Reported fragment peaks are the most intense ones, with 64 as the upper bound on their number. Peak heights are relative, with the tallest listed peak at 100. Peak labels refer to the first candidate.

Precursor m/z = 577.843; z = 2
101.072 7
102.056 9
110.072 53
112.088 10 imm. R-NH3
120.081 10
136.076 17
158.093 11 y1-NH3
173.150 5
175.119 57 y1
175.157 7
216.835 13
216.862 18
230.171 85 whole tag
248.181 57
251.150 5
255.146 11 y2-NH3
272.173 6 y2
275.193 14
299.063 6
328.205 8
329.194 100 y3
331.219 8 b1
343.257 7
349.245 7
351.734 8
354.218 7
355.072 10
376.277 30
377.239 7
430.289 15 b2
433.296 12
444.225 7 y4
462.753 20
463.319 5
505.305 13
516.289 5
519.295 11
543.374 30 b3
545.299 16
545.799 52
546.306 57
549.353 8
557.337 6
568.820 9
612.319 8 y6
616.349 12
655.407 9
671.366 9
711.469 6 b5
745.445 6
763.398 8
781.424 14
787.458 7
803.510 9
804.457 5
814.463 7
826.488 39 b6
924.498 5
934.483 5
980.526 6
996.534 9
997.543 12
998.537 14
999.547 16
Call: [TMT6plex]-TVLPADGPR 99%
Mods: a TMT 6/10/11-plex tag on the N-terminus; Chemical formula: C48[13C]4H88N13[15N]O15; Monoisotopic mass: 1153.6658 Da; Explained intensity: 37%; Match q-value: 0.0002

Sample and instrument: Source species: Rattus norvegicus. The sample: material: adenohypophysis; multiplexed conditions: negative control and GnRH (gonadorelin) treated. Cleavage enzyme: trypsin. For these measurements the instrument was Q Exactive HF and fragmentation was done by HCD.